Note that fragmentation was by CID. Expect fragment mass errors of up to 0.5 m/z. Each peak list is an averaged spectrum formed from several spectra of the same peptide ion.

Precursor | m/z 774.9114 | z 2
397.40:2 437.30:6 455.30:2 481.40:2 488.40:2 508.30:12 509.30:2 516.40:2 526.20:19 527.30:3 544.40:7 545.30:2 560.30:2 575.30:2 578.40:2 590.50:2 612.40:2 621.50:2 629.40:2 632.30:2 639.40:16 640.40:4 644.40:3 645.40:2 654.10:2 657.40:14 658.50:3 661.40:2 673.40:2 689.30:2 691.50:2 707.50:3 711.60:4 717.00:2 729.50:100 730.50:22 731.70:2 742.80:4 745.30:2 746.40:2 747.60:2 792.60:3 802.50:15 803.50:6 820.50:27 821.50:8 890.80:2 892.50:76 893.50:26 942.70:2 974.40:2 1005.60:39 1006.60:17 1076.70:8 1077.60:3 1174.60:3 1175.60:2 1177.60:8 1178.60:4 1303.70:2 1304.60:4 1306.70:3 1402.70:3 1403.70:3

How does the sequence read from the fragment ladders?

Taking the precursor at m/z 774.9114 with its charge of 2+, we get a neutral mass of 1547.808 Da.

Reading the y ions from the C-terminus, with water plus a proton (19.018) as the start:
y ion 488.40: +469.38 = residues not identified by this step
y ion 632.30: +143.90 = maybe G + S; order not shown
y ion 729.50: +97.20 = P
y ion 892.50: +163.00 = Y
y ion 1005.60: +113.10 = L/I
y ion 1076.70: +71.10 = A
y ion 1177.60: +100.90 = T
y ion 1306.70: +129.10 = E
Remaining mass between the last y ion and MH+: 242.12 = maybe E + L/I, or K/Q + N; order not shown

b series from the N-terminal end, starting value H+ (1.007):
b ion 544.40: +543.39 = residues not identified by this step
b ion 657.40: +113.00 = L/I
b ion 820.50: +163.10 = Y
b ion 974.40: +153.90 = maybe G + P; order not shown
b ion 1174.60: +200.20 = maybe A + E, or C + P, or L/I + S, or T + V; order not shown
b ion 1303.70: +129.10 = E
From: last b ion; to: whole peptide (MH+ - H2O); difference: 227.10 = maybe A + R, or K/Q + V, or L/I + N; order not shown

Given the precursor mass, the b ion at 974.40 and the y ion at 632.30 break bonds that are 56.88 apart: G
Given the precursor mass, the b ion at 974.40 and the y ion at 488.40 break bonds that are 87.02 apart: S
Given the precursor mass, the b ion at 1174.60 and the y ion at 488.40 break bonds that are 113.18 apart: L/I

These steps get as far as [gap 242.12]ETALYPGSLE[gap 227.10], leaving the gaps open. I and L are not distinguished.

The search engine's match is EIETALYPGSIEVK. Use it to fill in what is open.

The gap of 242.12 is EI, calculated 242.127.
The gap of 227.10 is VK, calculated 227.163.
The whole peptide comes to 1547.808 Da, against 1547.808 measured.

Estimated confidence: 99%
Peak identities:
455.30,b4-18
488.40,y4
526.20,b5-18
544.40,b5
545.30,b5 iso1
629.40,a6
632.30,y6
639.40,b6-18
654.10,y12^2
657.40,b6
658.50,b6 iso1
711.60,y7-18
729.50,y7
730.50,y7 iso1
802.50,b7-18
803.50,b7-18 iso1
820.50,b7
821.50,b7 iso1
892.50,y8
893.50,y8 iso1
974.40,b9
1005.60,y9
1006.60,y9 iso1
1076.70,y10
1077.60,y10 iso1
1174.60,b11
1175.60,b11 iso1
1177.60,y11
1178.60,y11 iso1
1303.70,b12
1306.70,y12